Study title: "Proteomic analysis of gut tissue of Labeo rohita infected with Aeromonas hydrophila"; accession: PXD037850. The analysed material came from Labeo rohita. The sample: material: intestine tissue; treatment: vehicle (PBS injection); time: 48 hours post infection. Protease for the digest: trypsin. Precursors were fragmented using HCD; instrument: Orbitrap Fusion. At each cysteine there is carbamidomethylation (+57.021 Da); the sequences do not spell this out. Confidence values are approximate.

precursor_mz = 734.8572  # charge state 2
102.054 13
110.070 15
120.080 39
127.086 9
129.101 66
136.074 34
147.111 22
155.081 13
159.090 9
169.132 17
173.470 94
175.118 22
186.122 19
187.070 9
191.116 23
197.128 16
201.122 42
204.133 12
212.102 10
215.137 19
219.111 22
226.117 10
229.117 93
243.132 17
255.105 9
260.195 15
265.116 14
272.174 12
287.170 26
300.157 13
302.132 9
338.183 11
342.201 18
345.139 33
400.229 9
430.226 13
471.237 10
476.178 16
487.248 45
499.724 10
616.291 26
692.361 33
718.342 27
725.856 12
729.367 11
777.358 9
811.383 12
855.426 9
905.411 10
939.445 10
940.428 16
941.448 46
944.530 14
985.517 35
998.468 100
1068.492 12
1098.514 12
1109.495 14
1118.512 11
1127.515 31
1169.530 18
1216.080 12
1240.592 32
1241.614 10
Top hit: VELEGPDIEGPEGK (confidence 90%)
PTMs: none | Chemical formula: C63H101N15O25 | Error: -6.4 ppm | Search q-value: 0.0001 | Taxon: Labeo rohita | Residues the ladder does not order: V1-E2, P6-D7, P11-E12
Interpreted peaks:
147.111  y1
204.133  y2
430.226  y4
487.248  y5
616.291  y6
729.367  y7
941.448  y9
998.468  y10
1127.515  y11
1240.592  y12
229.117  b2
342.201  b3
471.237  b4
129.101  y1-H2O
186.122  y2-H2O
1109.495  y11-H2O
1118.512  b11-H2O
201.122  a2
725.856  precursor-H2O(2+)
102.054  Imm-E